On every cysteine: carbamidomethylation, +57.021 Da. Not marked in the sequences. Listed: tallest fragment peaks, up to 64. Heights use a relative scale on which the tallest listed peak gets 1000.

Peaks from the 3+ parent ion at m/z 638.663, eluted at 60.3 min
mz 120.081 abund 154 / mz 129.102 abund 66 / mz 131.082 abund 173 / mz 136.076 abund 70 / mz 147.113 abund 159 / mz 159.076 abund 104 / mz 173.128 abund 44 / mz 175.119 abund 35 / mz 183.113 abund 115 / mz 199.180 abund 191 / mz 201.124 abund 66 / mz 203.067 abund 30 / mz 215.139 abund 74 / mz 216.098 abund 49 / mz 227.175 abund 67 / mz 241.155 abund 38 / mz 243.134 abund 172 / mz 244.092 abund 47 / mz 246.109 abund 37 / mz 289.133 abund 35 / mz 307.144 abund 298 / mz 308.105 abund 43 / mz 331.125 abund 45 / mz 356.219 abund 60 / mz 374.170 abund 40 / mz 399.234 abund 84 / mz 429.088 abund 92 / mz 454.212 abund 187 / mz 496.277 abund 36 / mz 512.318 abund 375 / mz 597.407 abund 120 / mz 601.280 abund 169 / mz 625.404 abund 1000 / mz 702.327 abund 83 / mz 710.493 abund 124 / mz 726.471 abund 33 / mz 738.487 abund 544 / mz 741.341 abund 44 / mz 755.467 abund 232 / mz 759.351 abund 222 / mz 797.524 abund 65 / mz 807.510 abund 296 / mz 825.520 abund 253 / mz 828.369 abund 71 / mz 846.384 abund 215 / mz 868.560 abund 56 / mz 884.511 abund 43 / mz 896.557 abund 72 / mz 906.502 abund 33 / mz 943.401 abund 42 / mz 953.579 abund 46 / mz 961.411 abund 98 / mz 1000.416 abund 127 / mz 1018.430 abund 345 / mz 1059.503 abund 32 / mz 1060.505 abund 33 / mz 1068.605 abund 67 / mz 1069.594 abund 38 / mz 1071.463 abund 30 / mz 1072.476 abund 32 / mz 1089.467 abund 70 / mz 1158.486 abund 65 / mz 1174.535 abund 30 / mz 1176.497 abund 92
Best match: RLELLLSAGDSGTFFCK
Conf.: 99%
Alternative assignments: none
Modified residues: only the fixed ones | Formula: C85H136N22O26S | From protein: Megakaryocyte and platelet inhibitory receptor G6b (MPIG6B, O95866) | Residues: 93-109 | Order taken from the database: R1-E3
Matched peaks: 120.081 = imm F, 129.102 = y1-H2O+, 131.082 = int(SA-CO), 147.113 = y1+, 159.076 = int(SA), 173.128 = int(LS-CO), 183.113 = int(LS-H2O), 199.180 = int(LL-CO), 201.124 = int(LS), 203.067 = int(DS), 215.139 = int(LE-CO), 216.098 = int(SAG), 227.175 = int(LL), 243.134 = int(LE), 244.092 = int(AGD), 246.109 = int(SGT), 289.133 = y2-H2O+, 307.144 = y2+, 308.105 = int(FC), 331.125 = int(SAGD), 356.219 = int(LEL), 399.234 = b3+, 454.212 = y3+, 512.318 = b4+, 597.407 = a5+, 601.280 = y4+, 625.404 = b5+, 702.327 = y5+, 710.493 = a6+, 738.487 = b6+, 741.341 = y6-H2O+, 759.351 = y6+, 797.524 = a7+, 807.510 = b7-H2O+, 825.520 = b7+, 828.369 = y7-H2O+, 846.384 = y7+, 868.560 = a8+, 896.557 = b8+, 943.401 = y8-H2O+, 953.579 = b9+, 961.411 = y8+, 1000.416 = y9-H2O+, 1018.430 = y9+, 1068.605 = b10+, 1071.463 = y10-H2O+, 1089.467 = y10+, 1158.486 = y11-H2O+, 1176.497 = y11+

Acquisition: Organism: Homo sapiens. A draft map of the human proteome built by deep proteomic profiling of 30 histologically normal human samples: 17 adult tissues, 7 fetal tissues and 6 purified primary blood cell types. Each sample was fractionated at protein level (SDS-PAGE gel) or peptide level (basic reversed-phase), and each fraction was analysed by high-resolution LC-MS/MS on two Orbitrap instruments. Protease used: trypsin. The peptide ions were fragmented by HCD.